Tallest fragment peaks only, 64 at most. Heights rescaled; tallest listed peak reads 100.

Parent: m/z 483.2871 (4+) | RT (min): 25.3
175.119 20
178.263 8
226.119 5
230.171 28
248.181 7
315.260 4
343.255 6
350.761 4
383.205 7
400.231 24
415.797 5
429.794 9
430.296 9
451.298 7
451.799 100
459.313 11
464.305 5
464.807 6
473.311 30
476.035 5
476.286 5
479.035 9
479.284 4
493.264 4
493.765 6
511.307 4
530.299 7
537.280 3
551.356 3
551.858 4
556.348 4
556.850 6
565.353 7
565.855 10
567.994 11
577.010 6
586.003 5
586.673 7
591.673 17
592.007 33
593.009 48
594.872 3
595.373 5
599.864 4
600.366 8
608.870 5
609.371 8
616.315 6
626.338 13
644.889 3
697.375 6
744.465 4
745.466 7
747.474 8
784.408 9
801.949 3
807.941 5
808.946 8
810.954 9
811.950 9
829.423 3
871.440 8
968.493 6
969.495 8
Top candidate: (tmt)-LK(tmt)GTSPSSASRPQR
Confidence in the match: firm
Modified residues: a TMT 6/10/11-plex tag on the N-terminus and a TMT 6/10/11-plex tag on K2; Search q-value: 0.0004; Measured neutral mass: 1929.119 Da
Labelled peaks: 175.119 (y1+), 400.231 (y3+), 493.264 (y9++), 343.255 (b1+), 350.761 (b2++), 429.794 (b4++), 473.311 (b5++), 565.353 (b7++), 608.870 (b8++), 383.205 (y3-NH3+), 626.338 (y5-NH3+), 697.375 (y6-NH3+), 784.408 (y7-NH3+), 871.440 (y8-NH3+), 968.493 (y9-NH3+), 464.305 (b5-H2O++), 556.348 (b7-H2O++), 599.864 (b8-H2O++), 315.260 (a1+), 479.035 (precursor-NH3++++), 230.171 (intact tag), 430.296 (b4++ iso1), 479.284 (precursor-NH3++++ iso1)

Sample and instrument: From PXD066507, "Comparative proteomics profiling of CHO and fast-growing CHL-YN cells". Sample from Cricetulus griseus. Conditions of this sample: tmt channels: CHO-K1-IgG cells, CHL-YN-IgG cells, lung tissue (triplicates); fraction: 24. Protease used: trypsin. Acquisition: HCD on Orbitrap Fusion Lumos.